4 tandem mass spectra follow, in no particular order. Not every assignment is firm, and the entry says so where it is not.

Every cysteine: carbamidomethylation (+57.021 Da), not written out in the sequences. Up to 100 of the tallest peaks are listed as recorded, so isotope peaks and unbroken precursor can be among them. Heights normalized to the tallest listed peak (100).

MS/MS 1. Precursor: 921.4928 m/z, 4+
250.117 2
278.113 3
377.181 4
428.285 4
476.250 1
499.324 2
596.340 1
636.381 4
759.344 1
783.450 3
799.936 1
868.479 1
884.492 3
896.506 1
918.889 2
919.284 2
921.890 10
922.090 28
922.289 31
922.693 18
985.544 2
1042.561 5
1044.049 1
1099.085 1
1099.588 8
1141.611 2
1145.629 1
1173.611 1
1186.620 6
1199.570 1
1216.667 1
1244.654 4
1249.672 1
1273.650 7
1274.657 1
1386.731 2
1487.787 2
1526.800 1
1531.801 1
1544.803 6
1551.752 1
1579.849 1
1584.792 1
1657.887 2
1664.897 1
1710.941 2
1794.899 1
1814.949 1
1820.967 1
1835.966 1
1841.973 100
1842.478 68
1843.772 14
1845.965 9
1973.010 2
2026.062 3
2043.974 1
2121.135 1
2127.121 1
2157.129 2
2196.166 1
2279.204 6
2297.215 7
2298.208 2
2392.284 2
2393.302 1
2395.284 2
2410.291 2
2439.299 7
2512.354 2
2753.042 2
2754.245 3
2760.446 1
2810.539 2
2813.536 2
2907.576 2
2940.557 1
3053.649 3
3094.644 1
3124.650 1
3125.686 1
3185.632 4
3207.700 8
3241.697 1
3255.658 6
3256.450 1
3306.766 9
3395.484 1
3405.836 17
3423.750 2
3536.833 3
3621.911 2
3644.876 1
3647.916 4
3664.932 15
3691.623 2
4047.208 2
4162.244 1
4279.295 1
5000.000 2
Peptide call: no confident match
Observed mass: 3681.942 Da

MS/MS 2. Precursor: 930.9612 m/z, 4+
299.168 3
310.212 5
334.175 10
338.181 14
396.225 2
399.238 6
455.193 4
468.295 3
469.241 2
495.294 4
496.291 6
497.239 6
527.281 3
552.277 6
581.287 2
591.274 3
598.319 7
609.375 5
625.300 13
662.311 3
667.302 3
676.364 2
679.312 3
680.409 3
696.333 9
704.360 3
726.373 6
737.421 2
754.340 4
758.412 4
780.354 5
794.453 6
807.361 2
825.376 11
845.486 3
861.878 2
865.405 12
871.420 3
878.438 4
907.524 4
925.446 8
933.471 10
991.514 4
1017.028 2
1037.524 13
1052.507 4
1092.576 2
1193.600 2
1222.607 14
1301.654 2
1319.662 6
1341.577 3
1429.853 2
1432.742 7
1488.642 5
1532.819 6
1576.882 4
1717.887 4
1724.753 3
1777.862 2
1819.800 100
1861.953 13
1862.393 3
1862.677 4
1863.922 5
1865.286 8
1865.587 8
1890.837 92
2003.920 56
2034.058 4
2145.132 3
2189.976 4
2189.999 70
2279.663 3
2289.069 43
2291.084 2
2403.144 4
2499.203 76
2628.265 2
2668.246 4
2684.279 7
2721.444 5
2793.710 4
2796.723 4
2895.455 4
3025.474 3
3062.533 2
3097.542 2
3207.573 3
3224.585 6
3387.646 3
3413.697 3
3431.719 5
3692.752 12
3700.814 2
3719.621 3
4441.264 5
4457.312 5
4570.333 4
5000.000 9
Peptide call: GIYYQAEVLGQPIVWIAPYAFSHDHPTDVDYR, confident
Mass error: +2.9 ppm
Intensity explained: 72%
Observed mass: 3719.816 Da
Residues the ladder does not order: G1-Y3, V8-L9, G10-Q11, Y19-A20, S22-H25, P26-T27, V29-D30, Y31-R32
Fragment ions:
299.17: int. LGQ
310.21: int. PIV
334.18: b3
338.18: y2
396.23: int. LGQP
399.24: int. IVW
455.19: int. YYQ
469.24: a4
496.29: int. PIVW
497.24: b4
552.28: y4
609.38: int. PIVWI
625.30: b5
667.30: y5
679.31: b6-NH3
680.41: int. PIVWIA
696.33: b6
807.36: b7-H2O
825.38: b7
861.88: y14²⁺
865.41: y7
1037.52: b9
1222.61: b11
1301.65: b12-H2O
1319.66: b12
1341.58: y11
1432.74: b13
1488.64: y12
1717.89: b15
1819.80: y15
1890.84: y16
2003.92: y17
2190.00: y18
2289.07: y19
2499.20: y21
2684.28: y23
3025.47: y26
3207.57: y28-NH3
3224.59: y28
3387.65: y29

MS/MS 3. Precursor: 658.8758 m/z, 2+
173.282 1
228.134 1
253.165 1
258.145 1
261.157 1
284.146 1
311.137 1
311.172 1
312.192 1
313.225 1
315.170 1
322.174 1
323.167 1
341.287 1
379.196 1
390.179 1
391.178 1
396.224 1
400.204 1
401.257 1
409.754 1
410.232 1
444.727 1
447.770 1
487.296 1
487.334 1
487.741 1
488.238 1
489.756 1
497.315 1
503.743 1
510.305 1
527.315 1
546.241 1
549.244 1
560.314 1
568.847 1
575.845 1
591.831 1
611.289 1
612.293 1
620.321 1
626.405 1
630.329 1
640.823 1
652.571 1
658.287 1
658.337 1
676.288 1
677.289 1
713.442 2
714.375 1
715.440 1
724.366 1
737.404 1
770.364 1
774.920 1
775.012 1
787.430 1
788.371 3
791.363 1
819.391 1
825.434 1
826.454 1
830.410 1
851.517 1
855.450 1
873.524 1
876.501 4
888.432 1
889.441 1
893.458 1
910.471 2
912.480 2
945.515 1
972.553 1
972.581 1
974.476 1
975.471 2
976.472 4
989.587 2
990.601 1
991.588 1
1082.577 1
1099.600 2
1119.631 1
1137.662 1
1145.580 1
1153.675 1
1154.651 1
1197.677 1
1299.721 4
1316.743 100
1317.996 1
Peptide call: unidentified
Observed mass: 1315.737 Da

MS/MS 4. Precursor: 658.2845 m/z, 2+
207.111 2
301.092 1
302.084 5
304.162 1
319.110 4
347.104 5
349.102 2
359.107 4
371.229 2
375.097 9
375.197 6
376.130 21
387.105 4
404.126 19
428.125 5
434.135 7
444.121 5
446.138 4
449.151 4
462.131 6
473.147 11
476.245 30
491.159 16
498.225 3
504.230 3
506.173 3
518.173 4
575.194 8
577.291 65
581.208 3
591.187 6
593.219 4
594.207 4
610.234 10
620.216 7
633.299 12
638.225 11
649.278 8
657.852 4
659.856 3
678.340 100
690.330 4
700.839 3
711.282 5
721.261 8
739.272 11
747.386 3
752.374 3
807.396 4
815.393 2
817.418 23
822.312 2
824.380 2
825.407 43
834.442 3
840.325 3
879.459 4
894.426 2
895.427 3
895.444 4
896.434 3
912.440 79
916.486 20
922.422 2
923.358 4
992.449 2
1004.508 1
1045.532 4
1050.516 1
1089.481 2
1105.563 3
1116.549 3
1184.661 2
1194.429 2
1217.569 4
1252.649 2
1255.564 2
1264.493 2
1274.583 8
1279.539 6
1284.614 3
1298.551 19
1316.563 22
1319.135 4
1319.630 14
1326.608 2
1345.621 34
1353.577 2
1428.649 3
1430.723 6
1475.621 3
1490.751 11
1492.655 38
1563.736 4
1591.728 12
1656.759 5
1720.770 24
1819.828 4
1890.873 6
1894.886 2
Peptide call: none found
Observed mass: 1314.554 Da

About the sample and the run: The sample comes from Mus musculus. The study examines the role of Lima1 in mouse embryos and pluripotent stem cells, including its control by the naive pluripotency circuit and its function in membrane blebbing and mitochondrial energetics. This proteomics dataset identifies potential Lima1 interactors by proximity-dependent biotinylation followed by enrichment of biotinylated peptides. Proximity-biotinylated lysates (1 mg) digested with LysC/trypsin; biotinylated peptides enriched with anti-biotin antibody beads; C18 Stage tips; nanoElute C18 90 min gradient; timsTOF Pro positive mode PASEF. Digestion enzyme: trypsin. Which instrument? timsTOF Pro. Note that fragments of known charge are reported as if singly charged.